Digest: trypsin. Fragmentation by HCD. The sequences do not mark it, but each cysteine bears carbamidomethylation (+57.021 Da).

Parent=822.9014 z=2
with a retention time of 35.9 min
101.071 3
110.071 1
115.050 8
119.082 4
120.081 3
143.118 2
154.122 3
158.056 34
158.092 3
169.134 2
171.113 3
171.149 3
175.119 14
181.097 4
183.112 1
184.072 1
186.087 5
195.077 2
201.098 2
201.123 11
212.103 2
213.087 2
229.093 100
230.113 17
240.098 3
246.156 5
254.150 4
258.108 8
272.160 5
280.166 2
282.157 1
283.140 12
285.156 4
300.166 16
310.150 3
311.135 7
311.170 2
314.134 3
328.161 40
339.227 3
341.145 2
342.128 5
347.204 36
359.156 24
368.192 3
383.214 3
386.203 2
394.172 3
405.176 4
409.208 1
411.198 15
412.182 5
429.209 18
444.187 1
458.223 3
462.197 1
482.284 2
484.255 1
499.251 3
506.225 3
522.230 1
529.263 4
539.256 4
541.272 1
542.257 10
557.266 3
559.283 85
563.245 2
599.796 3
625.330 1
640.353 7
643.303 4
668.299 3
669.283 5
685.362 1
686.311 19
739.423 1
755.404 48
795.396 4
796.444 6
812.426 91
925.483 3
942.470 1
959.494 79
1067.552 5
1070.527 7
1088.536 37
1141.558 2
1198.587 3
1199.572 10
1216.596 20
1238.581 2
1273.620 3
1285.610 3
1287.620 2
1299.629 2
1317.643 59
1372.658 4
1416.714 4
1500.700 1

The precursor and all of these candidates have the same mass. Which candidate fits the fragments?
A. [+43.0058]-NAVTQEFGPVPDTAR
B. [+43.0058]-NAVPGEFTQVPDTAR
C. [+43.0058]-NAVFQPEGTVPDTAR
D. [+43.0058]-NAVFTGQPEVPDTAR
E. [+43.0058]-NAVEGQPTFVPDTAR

Answer: A
b and y ions that find a matching peak: 17 for A, 9 for B, 9 for C, 9 for D and 9 for E.

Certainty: fairly high, 90%
Assignments: 229.093 [b2], 812.426 [y8], 559.283 [y5], 959.494 [y9], 1317.643 [y12], 755.404 [y7], 328.161 [b3], 1088.536 [y10], 347.204 [y3], 158.056 [b1], 359.156 [internal TQE], 1216.596 [y11], 686.311 [b6], 429.209 [b4], 230.113 [internal TQ], 300.166 [a3], 411.198 [b4-H2O], 175.119 [y1], 201.123 [internal VT], 542.257 [y5-NH3], 1199.572 [y11-NH3], 258.108 [internal QE], 311.135 [b3-NH3], 1070.527 [y10-H2O], 272.160 [internal AVT], 246.156 [y2], 412.182 [b4-NH3], 669.283 [b6-NH3], 539.256 [b5-H2O], 1416.714 [y13], 795.396 [y8-NH3], 254.150 [internal GPV], 405.176 [internal QEF], 1198.587 [y11-H2O], 506.225 [internal TQEF], 158.092 [y1-NH3], 171.113 [internal AV], 668.299 [b6-H2O], 458.223 [internal VTQE], 101.071 [immonium Q], 599.796 [y11-H2O²⁺], 120.081 [immonium F], 314.134 [internal PDT], 240.098 [internal QE-H2O], 557.266 [b5], 310.150 [b3-H2O], 341.145 [internal TQE-H2O], 201.098 [a2], 213.087 [internal PD], 143.118 [internal AV-CO], 212.103 [internal TQ-H2O], 1299.629 [y12-H2O], 541.272 [y5-H2O], 183.112 [internal VT-H2O], 942.470 [y9-NH3], 409.208 [internal PVPD], 462.197 [internal QEFG]